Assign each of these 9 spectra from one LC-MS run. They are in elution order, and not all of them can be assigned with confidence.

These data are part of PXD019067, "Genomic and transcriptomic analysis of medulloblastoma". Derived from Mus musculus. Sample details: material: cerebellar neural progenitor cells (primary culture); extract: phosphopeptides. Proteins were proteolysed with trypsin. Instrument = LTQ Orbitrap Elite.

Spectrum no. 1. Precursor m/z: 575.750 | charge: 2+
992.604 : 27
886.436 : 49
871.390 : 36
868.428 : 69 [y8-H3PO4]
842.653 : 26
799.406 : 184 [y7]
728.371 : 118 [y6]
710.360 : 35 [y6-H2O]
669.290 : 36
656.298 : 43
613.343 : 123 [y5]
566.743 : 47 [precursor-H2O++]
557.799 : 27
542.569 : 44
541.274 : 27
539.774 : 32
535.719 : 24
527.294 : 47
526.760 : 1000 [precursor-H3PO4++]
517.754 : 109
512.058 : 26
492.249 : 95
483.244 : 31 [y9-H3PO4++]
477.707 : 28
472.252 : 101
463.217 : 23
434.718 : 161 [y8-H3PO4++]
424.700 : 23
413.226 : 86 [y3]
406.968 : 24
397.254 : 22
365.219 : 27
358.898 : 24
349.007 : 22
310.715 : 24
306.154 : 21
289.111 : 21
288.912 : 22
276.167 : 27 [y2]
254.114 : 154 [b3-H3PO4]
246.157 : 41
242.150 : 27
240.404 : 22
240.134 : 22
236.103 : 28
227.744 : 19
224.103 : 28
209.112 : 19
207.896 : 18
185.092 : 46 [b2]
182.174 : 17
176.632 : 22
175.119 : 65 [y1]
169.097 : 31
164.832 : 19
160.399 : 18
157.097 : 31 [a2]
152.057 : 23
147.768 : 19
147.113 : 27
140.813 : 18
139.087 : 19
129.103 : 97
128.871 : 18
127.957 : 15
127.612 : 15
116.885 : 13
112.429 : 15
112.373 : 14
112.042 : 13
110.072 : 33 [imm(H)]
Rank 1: SPS[Phospho]ADSIHTR (0.90); else S[Phospho]PSADSIHTR (0.05)

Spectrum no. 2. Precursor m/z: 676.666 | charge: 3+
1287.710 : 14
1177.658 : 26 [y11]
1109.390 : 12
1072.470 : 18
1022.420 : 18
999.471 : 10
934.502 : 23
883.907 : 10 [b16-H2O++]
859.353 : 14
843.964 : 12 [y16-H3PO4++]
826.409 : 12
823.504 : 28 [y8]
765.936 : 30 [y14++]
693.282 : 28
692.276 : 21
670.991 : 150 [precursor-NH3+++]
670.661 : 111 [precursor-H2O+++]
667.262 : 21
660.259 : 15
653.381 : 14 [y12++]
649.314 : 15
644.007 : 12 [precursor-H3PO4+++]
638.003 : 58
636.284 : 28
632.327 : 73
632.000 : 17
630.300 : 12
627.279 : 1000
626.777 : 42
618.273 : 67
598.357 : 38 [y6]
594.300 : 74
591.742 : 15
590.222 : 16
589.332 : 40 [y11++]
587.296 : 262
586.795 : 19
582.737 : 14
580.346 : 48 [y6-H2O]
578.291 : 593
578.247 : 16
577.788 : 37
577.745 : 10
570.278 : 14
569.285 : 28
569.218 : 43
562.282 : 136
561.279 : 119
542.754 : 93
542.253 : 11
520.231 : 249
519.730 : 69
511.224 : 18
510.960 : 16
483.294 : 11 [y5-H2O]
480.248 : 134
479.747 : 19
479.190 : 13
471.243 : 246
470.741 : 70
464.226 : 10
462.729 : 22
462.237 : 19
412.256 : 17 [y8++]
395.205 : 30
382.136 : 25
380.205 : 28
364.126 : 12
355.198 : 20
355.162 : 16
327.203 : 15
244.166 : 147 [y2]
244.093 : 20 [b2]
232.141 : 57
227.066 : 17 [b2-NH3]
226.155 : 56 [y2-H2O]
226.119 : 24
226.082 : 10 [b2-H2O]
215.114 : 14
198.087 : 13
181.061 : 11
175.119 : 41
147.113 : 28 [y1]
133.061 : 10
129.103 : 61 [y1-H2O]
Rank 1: QDSS[Phospho]PQKPQEPKPTGVPK (0.65); else QDS[Phospho]SPQKPQEPKPTGVPK (0.25)

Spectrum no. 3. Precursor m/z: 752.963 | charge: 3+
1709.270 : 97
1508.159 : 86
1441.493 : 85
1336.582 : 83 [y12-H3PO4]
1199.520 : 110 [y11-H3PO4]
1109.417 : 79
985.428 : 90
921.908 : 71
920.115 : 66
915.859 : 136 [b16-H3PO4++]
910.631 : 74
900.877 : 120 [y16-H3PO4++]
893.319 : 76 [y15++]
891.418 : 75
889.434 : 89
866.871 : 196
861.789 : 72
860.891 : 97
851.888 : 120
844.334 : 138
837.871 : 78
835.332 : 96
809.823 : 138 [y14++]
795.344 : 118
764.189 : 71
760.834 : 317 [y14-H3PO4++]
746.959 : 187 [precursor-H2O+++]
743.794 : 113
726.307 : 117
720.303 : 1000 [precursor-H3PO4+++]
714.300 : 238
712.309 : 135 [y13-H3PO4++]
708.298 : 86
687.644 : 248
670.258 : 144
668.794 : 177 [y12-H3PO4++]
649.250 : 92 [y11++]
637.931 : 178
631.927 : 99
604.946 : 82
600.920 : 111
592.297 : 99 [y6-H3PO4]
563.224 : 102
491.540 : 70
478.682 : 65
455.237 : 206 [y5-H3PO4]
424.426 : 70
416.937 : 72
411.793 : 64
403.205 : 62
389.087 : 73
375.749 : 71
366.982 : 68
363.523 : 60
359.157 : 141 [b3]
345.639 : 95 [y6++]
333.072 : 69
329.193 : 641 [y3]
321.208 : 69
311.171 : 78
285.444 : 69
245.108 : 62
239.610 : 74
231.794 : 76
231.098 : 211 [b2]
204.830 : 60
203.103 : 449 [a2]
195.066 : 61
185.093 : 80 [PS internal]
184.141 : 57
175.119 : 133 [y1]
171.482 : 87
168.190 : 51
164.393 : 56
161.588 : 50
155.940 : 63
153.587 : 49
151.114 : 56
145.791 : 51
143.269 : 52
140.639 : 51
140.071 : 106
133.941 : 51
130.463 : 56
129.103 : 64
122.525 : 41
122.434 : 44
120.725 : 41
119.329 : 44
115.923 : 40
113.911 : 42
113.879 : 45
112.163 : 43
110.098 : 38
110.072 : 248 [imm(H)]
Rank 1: TEQLS[Phospho]PSHYNDQSHGS[Phospho]PGR (0.99)

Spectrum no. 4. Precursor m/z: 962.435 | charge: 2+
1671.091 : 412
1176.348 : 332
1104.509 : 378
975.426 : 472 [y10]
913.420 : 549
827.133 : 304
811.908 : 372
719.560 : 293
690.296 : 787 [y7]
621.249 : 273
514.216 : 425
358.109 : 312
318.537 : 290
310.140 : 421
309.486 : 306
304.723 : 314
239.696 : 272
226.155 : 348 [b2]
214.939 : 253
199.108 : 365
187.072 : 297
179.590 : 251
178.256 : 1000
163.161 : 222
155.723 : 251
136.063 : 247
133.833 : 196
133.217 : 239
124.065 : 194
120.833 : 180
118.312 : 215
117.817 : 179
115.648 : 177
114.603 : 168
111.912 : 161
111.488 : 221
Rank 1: KPASVS[Phospho]PTTPTSPTEGEAS (0.30); else KPASVSPTT[Phospho]PTSPTEGEAS (0.15); else KPAS[Phospho]VSPTTPTSPTEGEAS (0.05)

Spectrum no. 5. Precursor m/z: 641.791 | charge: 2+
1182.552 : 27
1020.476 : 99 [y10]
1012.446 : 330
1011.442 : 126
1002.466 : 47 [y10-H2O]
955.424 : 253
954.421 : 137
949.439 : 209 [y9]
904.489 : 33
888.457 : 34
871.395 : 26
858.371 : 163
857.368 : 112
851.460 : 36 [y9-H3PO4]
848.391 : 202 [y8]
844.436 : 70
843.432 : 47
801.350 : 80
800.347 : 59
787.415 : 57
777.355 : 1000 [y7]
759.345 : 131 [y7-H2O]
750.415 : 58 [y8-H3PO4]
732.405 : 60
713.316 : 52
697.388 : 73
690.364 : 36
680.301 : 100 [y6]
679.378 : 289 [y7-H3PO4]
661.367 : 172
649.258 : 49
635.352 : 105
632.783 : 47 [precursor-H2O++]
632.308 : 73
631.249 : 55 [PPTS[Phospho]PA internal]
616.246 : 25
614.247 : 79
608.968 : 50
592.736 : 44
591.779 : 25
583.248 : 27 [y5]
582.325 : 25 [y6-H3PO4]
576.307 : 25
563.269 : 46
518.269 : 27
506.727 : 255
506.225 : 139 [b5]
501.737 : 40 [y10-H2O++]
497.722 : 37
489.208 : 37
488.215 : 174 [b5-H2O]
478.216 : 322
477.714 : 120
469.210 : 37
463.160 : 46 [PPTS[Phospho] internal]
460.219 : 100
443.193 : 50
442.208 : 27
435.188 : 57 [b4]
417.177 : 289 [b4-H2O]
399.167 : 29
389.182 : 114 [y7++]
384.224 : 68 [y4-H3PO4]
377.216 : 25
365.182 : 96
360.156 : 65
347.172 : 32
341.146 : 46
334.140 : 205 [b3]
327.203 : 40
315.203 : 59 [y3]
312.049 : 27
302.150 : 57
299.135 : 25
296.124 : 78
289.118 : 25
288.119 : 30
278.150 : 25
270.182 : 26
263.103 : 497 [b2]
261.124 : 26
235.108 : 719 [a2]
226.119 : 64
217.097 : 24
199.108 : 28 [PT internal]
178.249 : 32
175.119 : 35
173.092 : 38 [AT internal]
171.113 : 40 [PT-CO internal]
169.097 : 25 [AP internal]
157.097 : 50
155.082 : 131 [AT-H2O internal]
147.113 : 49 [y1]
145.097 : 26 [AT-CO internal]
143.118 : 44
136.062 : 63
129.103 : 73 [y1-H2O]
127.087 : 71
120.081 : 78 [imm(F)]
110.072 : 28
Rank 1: DFATAPPTS[Phospho]PAK (0.95)

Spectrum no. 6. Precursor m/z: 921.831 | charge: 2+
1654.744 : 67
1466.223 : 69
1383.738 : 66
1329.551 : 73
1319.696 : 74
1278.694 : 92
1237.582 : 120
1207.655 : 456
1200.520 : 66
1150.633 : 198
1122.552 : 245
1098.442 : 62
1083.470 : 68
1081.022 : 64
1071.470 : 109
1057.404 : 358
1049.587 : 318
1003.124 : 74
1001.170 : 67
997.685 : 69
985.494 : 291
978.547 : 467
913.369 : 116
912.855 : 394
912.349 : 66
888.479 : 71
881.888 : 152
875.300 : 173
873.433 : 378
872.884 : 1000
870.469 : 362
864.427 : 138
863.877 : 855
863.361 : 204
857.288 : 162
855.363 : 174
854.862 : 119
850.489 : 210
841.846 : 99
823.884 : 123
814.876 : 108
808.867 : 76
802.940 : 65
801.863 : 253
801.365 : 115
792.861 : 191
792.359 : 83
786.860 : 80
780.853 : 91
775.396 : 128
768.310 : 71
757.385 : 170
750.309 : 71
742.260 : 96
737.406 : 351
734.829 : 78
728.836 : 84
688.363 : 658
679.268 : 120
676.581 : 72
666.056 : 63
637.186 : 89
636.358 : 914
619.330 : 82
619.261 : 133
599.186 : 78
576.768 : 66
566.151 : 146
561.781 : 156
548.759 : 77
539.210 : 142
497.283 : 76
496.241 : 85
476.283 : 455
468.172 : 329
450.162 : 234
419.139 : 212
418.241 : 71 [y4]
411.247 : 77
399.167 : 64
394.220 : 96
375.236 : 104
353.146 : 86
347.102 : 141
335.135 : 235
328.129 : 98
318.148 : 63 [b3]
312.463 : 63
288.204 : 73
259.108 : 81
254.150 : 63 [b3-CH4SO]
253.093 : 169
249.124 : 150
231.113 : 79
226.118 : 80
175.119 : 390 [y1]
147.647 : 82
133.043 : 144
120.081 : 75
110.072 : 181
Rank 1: M[Oxidation]GLEES[Phospho]S[Phospho]EGEAEGSVR (0.55)

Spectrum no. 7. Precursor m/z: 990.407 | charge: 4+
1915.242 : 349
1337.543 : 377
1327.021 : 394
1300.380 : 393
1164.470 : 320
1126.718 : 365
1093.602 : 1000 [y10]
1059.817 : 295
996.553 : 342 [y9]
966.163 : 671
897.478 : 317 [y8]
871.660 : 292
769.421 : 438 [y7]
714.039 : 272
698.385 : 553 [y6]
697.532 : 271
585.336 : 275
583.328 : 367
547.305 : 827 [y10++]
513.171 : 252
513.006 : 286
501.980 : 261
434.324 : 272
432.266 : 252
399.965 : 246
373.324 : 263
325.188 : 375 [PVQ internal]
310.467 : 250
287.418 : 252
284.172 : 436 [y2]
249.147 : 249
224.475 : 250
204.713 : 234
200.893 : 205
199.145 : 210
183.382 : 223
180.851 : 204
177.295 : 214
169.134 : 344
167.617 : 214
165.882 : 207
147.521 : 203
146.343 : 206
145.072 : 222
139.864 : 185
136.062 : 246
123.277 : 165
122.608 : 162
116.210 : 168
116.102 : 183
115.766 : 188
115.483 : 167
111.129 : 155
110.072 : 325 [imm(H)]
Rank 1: ENPC[Carbamidomethyl]SDKT[Phospho]PEEHGLYDGS[Phospho]TDEESGAPVQAAETLHK (0.10); else ENPC[Carbamidomethyl]SDKT[Phospho]PEEHGLYDGSTDEES[Phospho]GAPVQAAETLHK (0.10); else ENPC[Carbamidomethyl]S[Phospho]DKT[Phospho]PEEHGLYDGSTDEESGAPVQAAETLHK (0.10); else ENPC[Carbamidomethyl]SDKT[Phospho]PEEHGLY[Phospho]DGSTDEESGAPVQAAETLHK (0.05)

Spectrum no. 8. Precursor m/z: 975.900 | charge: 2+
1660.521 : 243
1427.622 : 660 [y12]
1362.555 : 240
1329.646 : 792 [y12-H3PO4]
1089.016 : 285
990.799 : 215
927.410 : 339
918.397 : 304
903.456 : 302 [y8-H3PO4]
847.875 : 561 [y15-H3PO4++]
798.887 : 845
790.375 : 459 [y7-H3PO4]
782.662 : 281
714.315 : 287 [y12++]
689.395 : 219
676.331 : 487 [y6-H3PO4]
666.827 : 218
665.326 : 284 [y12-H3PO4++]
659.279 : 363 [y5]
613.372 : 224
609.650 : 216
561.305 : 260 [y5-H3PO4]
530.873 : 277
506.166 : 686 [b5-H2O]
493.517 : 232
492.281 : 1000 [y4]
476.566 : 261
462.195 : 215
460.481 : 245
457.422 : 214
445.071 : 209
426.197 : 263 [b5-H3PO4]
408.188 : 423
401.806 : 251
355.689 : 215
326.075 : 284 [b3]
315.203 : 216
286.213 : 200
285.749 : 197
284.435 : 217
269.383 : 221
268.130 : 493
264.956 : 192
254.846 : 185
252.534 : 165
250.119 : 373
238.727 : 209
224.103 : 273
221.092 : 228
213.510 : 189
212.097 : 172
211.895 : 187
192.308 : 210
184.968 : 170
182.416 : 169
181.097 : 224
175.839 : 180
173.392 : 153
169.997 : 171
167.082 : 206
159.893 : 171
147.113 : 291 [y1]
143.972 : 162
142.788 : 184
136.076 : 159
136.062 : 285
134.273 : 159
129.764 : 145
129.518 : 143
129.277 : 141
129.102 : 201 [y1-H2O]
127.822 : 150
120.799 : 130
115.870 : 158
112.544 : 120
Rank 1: TGS[Phospho]PTPSNQLNDS[Phospho]PTFK (0.95)

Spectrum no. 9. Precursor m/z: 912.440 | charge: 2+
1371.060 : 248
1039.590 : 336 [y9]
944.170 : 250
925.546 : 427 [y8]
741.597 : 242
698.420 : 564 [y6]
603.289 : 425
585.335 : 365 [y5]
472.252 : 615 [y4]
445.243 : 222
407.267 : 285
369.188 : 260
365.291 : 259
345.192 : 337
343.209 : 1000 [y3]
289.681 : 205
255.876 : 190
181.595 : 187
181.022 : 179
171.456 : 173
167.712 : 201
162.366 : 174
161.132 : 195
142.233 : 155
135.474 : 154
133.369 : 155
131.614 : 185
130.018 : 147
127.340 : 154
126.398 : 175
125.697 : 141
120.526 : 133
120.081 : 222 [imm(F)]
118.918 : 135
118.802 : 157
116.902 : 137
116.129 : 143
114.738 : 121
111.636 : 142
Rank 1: GVS[Phospho]FDQANNLLIEPAR (0.90)